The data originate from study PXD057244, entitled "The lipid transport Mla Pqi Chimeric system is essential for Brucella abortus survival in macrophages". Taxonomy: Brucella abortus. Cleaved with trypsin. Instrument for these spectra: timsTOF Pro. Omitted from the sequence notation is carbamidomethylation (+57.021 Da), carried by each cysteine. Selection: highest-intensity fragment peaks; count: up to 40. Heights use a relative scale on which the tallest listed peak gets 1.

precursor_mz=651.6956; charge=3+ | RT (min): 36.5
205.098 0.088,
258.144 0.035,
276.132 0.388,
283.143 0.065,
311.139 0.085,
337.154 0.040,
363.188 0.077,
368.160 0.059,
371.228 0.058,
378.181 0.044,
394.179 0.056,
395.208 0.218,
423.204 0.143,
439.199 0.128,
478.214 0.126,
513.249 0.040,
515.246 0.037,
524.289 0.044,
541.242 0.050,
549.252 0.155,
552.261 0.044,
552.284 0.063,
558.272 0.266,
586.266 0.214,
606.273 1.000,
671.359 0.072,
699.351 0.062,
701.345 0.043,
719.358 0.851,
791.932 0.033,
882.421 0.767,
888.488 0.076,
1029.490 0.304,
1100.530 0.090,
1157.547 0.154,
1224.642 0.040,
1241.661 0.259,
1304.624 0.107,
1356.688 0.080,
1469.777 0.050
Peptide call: SVAIILDPANADGSVGAVKR (90%)
Modifications: none
Molecular formula: C84H145N25O28
Calculated monoisotopic mass: 1952.0691 Da
Error: -2.1 ppm
Matched intensity: 10%
Protein: RbsB-2, ribose ABC transporter, periplasmic D-ribose-binding protein (rbsB-2, Q578Y0)
Location: 83-102
Order not fixed by the main ion series: S1-A3, P8-A11, D12-R20
Labelled peaks: 258.144 (b3) | 371.228 (b4) | 791.932 (y16++) | 888.488 (y9) | 1224.642 (y13-NH3) | 1241.661 (y13) | 1356.688 (y14) | 1469.777 (y15)